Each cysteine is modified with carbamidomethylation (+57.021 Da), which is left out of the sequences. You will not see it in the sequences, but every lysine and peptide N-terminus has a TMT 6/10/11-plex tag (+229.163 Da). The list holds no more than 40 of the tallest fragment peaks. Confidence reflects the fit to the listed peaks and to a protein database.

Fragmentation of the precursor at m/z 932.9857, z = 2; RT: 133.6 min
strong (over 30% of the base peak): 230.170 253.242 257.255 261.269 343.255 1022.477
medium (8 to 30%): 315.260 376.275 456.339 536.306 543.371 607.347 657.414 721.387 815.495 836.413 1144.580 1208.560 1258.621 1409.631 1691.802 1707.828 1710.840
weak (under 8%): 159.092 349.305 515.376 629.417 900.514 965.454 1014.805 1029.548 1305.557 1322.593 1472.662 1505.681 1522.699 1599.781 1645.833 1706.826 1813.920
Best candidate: ILSNWGEDNACK - 0.99
Intensity explained: 58% | Backbone bonds with an ion: 11 of 11 | Species: Mytilus galloprovincialis | Observed mass: 1863.957 Da | Order not fixed by the main ion series: none
Fragment ions:
159.09 imm W
230.17 tag ion
315.26 a1
343.26 b1
376.28 y1
456.34 b2
515.38 a3
536.31 y2
543.37 b3
607.35 y3
629.42 a4
657.41 b4
721.39 y4
836.41 y5
900.51 b6
965.45 y6
1022.48 y7
1029.55 b7
1144.58 b8
1208.56 y8
1258.62 b9
1305.56 y9-17
1322.59 y9
1409.63 y10
1472.66 b11-17
1505.68 y11-17
1522.70 y11

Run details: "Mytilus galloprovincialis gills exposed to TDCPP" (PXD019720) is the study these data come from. The sample material stems from Mytilus galloprovincialis. The sample: run type: fraction series; material: gills; mixed conditions: control, solvent control (acetone) and TDCPP 10 µg/L at 7 and 28 days; extract: high pH reversed-phase peptide fraction; fraction: fraction 5. Peptides were produced with trypsin as the protease. What were the spectra measured on? LTQ Orbitrap Elite.